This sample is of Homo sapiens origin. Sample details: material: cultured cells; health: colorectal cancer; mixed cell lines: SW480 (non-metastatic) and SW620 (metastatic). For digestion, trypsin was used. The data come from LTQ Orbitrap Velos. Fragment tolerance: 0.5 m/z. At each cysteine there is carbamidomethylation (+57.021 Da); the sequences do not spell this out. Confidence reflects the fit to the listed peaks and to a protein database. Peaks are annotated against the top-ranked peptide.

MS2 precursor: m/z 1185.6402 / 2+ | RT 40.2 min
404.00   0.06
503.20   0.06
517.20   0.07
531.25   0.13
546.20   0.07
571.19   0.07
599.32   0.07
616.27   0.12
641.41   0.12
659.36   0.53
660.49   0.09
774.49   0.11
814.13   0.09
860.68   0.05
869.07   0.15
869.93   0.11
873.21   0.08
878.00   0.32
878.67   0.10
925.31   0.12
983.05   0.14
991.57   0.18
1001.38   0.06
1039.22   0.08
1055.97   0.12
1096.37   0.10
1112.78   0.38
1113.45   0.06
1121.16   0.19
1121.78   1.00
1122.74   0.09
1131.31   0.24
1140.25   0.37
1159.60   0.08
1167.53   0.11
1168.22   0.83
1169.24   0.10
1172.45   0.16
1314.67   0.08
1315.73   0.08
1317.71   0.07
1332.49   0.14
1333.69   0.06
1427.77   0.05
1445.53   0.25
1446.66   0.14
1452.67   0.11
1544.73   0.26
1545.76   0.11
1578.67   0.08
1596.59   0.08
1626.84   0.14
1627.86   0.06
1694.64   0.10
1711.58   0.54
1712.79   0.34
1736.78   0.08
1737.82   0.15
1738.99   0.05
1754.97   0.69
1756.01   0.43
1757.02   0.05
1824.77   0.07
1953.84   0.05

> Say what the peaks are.
y4 = 546.20, y5 +I = 659.36, y6 +D = 774.49, y7 +V = 873.21, y8 +K = 1001.38, y10 +GN = 1172.45, y11 +C = 1332.49, y12 +L = 1445.53, y13 +V = 1544.73, y15 +PI = 1754.97, y15++ = 878.00, y17++ +NI = 991.57, y18++ +E = 1055.97, b4 = 503.20, b5 +I = 616.27, b8 +PIV = 925.31, b14 = 1596.59, b15 +D = 1711.58, b16 +I = 1824.77, b19++ +KDR = 1112.78, y5-H2O = 641.41, y11-H2O = 1314.67, y12-H2O = 1427.77, y15-H2O = 1736.78, y15-NH3 = 1737.82, y15-H2O++ = 869.07, b5-NH3 = 599.32, b14-H2O = 1578.67, b15-NH3 = 1694.64, y5 isotope = 660.49, y11 isotope = 1333.69, y12 isotope = 1446.66, y13 isotope = 1545.76, y15-NH3 isotope = 1738.99, y15 isotope = 1756.01

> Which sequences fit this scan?
VCENIPIVLCGNKVDIKDRK [99%]

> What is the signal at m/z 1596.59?
Assignment for m/z 1596.59: b14, i.e. the first 14 residues (VCENIPIVLCGNKV), charge 1+.